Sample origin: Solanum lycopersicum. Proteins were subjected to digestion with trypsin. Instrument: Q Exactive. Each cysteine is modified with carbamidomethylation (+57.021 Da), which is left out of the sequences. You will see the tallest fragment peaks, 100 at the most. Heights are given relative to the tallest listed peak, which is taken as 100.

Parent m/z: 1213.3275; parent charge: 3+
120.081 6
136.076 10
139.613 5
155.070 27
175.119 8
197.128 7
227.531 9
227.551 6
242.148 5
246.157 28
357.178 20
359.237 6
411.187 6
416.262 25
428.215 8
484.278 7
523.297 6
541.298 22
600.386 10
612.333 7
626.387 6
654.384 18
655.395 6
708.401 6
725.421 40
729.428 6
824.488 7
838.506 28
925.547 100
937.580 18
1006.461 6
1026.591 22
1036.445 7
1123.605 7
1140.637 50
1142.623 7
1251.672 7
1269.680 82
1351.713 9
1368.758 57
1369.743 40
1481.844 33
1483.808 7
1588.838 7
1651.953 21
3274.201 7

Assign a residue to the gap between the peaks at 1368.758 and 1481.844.
The observed gap, 113.086, agrees with the residue mass of leucine or isoleucine (L/I), 113.084.

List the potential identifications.
ALLQDIAIVTGAEYQATDLGLLVENTPVEALGIAR - 99%

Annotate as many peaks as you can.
{"imm. Y": 136.076, "y1": 175.119, "int. PV": 197.128, "int. LQ": 242.148, "y2": 246.157, "int. LQD": 357.178, "y3": 359.237, "y4": 416.262, "int. QDIA": 428.215, "b5-H2O": 523.297, "b5": 541.298, "y6": 600.386, "a6": 626.387, "b6": 654.384, "b7-NH3": 708.401, "b7": 725.421, "y7": 729.428, "b8": 838.506, "y9": 925.547, "b9": 937.580, "y10": 1026.591, "y11-NH3": 1123.605, "y11": 1140.637, "y12-H2O": 1251.672, "y12": 1269.680, "y13-NH3": 1351.713, "y13": 1368.758, "y14": 1481.844, "y29-H2O++": 1483.808, "y16": 1651.953}